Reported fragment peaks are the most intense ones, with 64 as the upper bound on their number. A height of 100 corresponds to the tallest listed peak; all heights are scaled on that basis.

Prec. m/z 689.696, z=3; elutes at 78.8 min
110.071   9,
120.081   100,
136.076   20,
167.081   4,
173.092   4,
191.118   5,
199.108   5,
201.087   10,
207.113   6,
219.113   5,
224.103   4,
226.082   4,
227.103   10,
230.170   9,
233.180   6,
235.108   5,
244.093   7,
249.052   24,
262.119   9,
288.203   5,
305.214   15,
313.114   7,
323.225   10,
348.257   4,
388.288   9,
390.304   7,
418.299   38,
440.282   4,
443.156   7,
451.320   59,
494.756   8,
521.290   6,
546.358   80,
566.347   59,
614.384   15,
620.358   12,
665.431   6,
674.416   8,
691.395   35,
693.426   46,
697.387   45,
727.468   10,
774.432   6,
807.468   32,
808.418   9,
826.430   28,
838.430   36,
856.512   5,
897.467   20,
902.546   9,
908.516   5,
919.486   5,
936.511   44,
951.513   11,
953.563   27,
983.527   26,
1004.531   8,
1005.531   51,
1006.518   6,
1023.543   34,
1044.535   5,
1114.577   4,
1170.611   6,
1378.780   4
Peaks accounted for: 451.320 = y_1; 566.347 = y_2; 697.387 = y_3; 826.430 = y_4; 897.467 = y_5; 1044.535 = y_6; 418.299 = b_1; 546.358 = b_2; 693.426 = b_3; 807.468 = b_4; 936.511 = b_5; 1023.543 = b_6; 1170.611 = b_7; 808.418 = y_4-18; 919.486 = b_5-17; 1005.531 = b_6-18; 1006.518 = b_6-17; 390.304 = a_1; 665.431 = a_3; 908.516 = a_5; 173.092 = int AE-28; 191.118 = int FA-28; 201.087 = int AE; 207.113 = int SF-28; 219.113 = int FA; 226.082 = int NE-18; 235.108 = int SF; 244.093 = int NE; 262.119 = int FN; 120.081 = imm. F; 305.214 = cleaved tag
Candidates, best first:
1. [+304.2071]-IQFNESFAEMN[+0.9840]K[+304.2071] [very high, 99%]
Theoretical neutral mass: 2066.0640 Da | Intensity explained: 67% | Backbone bonds with an ion: 11 of 11 | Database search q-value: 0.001 | Species: Rattus norvegicus | Precursor neutral mass: 2066.066 Da

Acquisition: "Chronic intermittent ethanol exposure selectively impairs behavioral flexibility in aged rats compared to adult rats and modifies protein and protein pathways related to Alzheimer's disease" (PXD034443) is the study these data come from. The sample derives from Rattus norvegicus. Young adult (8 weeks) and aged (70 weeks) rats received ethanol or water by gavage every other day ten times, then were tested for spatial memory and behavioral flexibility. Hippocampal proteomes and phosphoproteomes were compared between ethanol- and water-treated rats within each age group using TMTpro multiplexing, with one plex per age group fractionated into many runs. Conditions of this sample: material: hippocampus; time: aged (70 weeks old at start); tmt mix: ethanol gavage and water gavage rats; fraction: 2. Peptides were produced with trypsin as the protease. What were the spectra measured on? Q Exactive HF.